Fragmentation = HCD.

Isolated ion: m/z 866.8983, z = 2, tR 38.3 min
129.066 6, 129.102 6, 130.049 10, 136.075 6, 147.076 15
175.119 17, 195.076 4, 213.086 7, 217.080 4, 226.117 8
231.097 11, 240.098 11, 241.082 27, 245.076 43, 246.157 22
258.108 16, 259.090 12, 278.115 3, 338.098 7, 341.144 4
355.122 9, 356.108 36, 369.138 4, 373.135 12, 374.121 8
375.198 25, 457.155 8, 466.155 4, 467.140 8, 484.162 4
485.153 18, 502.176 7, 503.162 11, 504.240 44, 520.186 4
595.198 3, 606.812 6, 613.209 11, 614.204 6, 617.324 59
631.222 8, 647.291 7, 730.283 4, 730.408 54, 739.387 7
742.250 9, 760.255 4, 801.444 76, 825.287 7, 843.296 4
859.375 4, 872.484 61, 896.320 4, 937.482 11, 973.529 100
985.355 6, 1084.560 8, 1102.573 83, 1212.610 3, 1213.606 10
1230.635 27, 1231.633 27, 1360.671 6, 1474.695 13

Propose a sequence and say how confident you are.
EEDEQETAALLEEAR
ID confidence: very high
Alternatives: none found

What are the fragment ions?
973.529 = y9; 1102.573 = y10; 801.444 = y7; 872.484 = y8; 617.324 = y5; 730.408 = y6; 504.240 = y4; 245.076 = int(ED); 356.108 = b3-H2O; 241.082 = b2-H2O; 1231.633 = y11 isotope; 1230.635 = y11; 375.198 = y3; 246.157 = y2; 485.153 = b4-H2O; 175.119 = y1; 258.108 = int(EQ); 1474.695 = y13; 259.090 = b2; 373.135 = int(DEQ); 613.209 = b5-H2O; 240.098 = int(EQ-H2O); 231.097 = a2; 503.162 = b4; 1213.606 = y11-NH3; 742.250 = b6-H2O; 355.122 = int(DEQ-H2O); 374.121 = b3; 1084.560 = y10-H2O; 631.222 = b5; 502.176 = int(EDEQ); 606.812 = y11-H2O++; 217.080 = int(ED-CO); 760.255 = b6; 843.296 = b7-H2O; 1212.610 = y11-H2O